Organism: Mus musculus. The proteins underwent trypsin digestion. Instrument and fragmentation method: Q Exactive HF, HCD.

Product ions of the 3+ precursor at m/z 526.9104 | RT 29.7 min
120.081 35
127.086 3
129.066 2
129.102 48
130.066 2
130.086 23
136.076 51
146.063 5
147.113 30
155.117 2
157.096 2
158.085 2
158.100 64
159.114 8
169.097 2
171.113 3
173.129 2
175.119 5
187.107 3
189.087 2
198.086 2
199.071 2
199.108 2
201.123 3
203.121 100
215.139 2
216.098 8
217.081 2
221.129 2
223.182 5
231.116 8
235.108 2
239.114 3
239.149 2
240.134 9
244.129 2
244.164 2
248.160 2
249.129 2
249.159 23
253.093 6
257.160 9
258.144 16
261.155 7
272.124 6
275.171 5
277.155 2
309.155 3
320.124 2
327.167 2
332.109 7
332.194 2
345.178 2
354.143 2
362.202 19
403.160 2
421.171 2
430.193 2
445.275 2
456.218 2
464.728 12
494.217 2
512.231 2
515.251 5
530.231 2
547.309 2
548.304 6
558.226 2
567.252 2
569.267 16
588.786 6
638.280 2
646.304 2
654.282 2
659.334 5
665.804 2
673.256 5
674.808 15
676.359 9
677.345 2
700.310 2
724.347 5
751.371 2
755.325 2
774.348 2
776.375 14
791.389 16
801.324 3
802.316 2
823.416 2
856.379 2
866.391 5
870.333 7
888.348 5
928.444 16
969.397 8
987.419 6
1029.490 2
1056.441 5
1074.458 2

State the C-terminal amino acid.
K (lysine).

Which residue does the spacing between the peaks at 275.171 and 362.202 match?
The gap amounts to 87.031; the matching residue is serine (S) at residue mass 87.032.

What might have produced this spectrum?
MVGDFTHDQSVSQK, probability 99%

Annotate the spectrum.
120.081 is Imm-F | 129.102 is y1-18 | 130.086 is y1-17 | 147.113 is y1 | 157.096 is int(VG) | 159.114 is int(SV-28) | 169.097 is int(SV-18) | 187.107 is int(SV) | 198.086 is int(QS-18) | 203.121 is a2 | 216.098 is int(QS) | 231.116 is b2 | 239.114 is int(TH) | 253.093 is int(HD) | 257.160 is y2-18 | 258.144 is y2-17 | 272.124 is int(VGD) | 275.171 is y2 | 320.124 is int(GDF) | 345.178 is y3-17 | 354.143 is int(THD) | 362.202 is y3 | 403.160 is b4 | 421.171 is int(GDFT) | 430.193 is int(DQSV) | 456.218 is y8-17^2 | 464.728 is y8^2 | 515.251 is y9^2 | 548.304 is y5 | 588.786 is y10^2 | 646.304 is y11^2 | 659.334 is y6-17 | 665.804 is y12-18^2 | 674.808 is y12^2 | 676.359 is y6 | 724.347 is y13^2 | 791.389 is y7 | 928.444 is y8 | 1029.490 is y9

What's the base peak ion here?
The m/z 203.121 peak is a2, meaning the first 2 residues (MV), charge 1+, minus CO.

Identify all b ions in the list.
b2 and b4.

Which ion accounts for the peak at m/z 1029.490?
Assignment for m/z 1029.490: y9, i.e. the last 9 residues (THDQSVSQK), charge 1+.

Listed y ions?
y1, y2, y3, y5, y6, y7, y8, y9, y10, y11, y12 and y13.